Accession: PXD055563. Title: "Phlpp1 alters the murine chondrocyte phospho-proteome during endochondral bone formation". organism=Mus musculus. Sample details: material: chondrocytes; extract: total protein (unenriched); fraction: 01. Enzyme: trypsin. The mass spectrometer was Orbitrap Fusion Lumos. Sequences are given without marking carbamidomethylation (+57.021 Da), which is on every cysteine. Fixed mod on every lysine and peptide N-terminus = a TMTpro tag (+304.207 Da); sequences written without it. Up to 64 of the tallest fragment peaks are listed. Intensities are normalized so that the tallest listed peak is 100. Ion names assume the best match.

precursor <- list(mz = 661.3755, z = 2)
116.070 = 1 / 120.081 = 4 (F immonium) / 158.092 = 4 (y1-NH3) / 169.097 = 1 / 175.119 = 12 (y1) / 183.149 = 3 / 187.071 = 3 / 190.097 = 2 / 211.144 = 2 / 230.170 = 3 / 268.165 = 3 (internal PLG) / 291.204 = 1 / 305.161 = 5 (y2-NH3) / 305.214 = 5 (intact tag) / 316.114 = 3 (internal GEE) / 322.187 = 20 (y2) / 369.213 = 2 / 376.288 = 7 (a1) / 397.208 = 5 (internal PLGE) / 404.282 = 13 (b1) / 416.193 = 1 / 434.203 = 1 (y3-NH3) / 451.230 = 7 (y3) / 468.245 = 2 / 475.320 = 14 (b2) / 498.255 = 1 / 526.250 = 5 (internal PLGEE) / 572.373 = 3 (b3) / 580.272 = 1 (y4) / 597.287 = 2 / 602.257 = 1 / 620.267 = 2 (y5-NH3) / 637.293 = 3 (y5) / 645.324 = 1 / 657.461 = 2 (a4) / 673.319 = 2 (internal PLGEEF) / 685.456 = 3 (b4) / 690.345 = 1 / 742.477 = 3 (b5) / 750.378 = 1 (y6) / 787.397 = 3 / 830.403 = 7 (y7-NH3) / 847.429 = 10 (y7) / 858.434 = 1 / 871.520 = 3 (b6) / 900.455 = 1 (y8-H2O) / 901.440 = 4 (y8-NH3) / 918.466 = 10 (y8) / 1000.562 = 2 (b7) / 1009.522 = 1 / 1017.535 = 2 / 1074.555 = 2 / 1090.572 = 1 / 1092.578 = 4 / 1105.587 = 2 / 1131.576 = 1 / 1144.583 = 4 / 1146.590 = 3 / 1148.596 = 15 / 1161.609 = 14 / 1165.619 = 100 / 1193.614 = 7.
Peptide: VAPLGEEFR
Posterior probability: 0.99
Lower-ranked matches: none close
Calculated monoisotopic mass: 1320.7362 Da
Error: +0.2 ppm
Cleavages seen: 8 of 8
Taxon: Bos taurus
Order not fixed by the main ion series: none